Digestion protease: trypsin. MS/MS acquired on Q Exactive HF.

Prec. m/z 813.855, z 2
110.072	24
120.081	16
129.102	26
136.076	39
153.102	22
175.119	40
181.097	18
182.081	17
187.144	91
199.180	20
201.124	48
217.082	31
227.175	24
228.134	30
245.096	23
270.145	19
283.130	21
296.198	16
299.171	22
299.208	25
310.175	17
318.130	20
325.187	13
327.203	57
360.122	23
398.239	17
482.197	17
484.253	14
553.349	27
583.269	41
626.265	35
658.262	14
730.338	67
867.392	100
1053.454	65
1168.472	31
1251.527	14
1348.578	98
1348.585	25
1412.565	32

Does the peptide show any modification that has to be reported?
Yes, the peptide carries oxidation on M4 and carbamidomethylation on C10.

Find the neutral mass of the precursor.
1625.695 Da, obtained as 2 × (m/z − 1.00728).

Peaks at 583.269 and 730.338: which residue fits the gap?
It works out to 147.069, which fits phenylalanine (F) (residue mass 147.068).

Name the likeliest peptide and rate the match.
TIPM[Oxidation]DGEHFC[Carbamidomethyl]FTR (0.99)

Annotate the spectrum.
175.119 [y(1)] | 583.269 [y(4)] | 730.338 [y(5)] | 867.392 [y(6)] | 1053.454 [y(8)] | 1168.472 [y(9)] | 658.262 [y(10)^2] | 1412.565 [y(11)] | 1251.527 [y(10)-64] | 626.265 [y(10)-64^2] | 1348.578 [y(11)-64] | 187.144 [a(2)] | 245.096 [int(PM[Oxidation])] | 360.122 [int(PM[Oxidation]D)] | 110.072 [imm H] | 120.081 [imm F]

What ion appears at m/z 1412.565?
At m/z 1412.565 the ion is y(11), which denotes the last 11 residues (PMDGEHFCFTR), charge 1+.

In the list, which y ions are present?
y1, y4, y5, y6, y8, y9, y10 and y11.

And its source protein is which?
Aldehyde dehydrogenase X, mitochondrial (Aldh1b1, Q9CZS1), residues 162 to 174.

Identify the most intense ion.
You are looking at y(6) at m/z 867.392, which corresponds to the last 6 residues (HFCFTR), charge 1+.